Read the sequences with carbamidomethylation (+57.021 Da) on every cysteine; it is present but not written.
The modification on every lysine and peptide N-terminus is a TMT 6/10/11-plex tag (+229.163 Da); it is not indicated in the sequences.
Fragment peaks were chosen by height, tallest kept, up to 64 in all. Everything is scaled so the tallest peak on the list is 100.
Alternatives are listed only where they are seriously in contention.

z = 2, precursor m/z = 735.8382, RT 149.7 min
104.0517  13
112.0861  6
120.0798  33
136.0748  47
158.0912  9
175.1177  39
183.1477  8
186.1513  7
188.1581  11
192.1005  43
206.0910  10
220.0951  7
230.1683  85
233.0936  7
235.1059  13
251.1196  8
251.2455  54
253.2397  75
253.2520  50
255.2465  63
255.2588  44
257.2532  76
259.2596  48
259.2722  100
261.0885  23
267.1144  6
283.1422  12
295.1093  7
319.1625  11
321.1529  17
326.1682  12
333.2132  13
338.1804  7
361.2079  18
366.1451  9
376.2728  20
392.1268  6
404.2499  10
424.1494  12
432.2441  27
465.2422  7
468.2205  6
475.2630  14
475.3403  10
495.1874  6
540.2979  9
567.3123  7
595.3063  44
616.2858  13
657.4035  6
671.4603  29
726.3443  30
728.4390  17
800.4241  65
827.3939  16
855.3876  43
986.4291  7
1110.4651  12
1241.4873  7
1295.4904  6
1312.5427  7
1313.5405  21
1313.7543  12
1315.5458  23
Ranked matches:
1. MAYMEMFYR | 0.99
Molecular formula: C64[13C]4H100N13[15N]O16S3 | Error: -6.1 ppm | Bond coverage: 8 of 8 | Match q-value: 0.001 | Taxon: Mytilus galloprovincialis | Precursor neutral mass: 1469.662 Da | Cleavage: one end was not made by the enzyme
Interpreted peaks:
104.0517  13 imm. M
112.0861  6 imm. R-NH3
120.0798  33 imm. F
136.0748  47 imm. Y
158.0912  9 y1-NH3
175.1177  39 y1
183.1477  8 unassigned
186.1513  7 unassigned
188.1581  11 unassigned
192.1005  43 unassigned
206.0910  10 unassigned
220.0951  7 unassigned
230.1683  85 whole tag
233.0936  7 unassigned
235.1059  13 unassigned
251.1196  8 unassigned
251.2455  54 unassigned
253.2397  75 unassigned
253.2520  50 unassigned
255.2465  63 unassigned
255.2588  44 unassigned
257.2532  76 unassigned
259.2596  48 unassigned
259.2722  100 unassigned
261.0885  23 unassigned
267.1144  6 unassigned
283.1422  12 unassigned
295.1093  7 unassigned
319.1625  11 unassigned
321.1529  17 y2-NH3
326.1682  12 unassigned
333.2132  13 a1
338.1804  7 y2
361.2079  18 b1
366.1451  9 internal AYM
376.2728  20 unassigned
392.1268  6 internal MEM
404.2499  10 a2
424.1494  12 internal YME
432.2441  27 b2
465.2422  7 unassigned
468.2205  6 y3-NH3
475.2630  14 unassigned
475.3403  10 unassigned
495.1874  6 internal AYME
540.2979  9 unassigned
567.3123  7 a3
595.3063  44 b3
616.2858  13 y4
657.4035  6 unassigned
671.4603  29 unassigned
726.3443  30 b4
728.4390  17 unassigned
800.4241  65 unassigned
827.3939  16 a5
855.3876  43 b5
986.4291  7 b6
1110.4651  12 y8
1241.4873  7 unassigned
1295.4904  6 unassigned
1312.5427  7 unassigned
1313.5405  21 unassigned
1313.7543  12 unassigned
1315.5458  23 unassigned

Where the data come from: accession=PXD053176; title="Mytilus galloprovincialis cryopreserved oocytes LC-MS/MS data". organism=Mytilus galloprovincialis. Experimental condition: material: oocytes; multiplexed conditions: seawater control, DMSO 1.5 M, ethylene glycol 1.5 M, each cryoprotectant with flash freezing or monitored slow freezing; fraction: 7. The peptides come from proteins digested with trypsin. Instrument: LTQ Orbitrap Elite.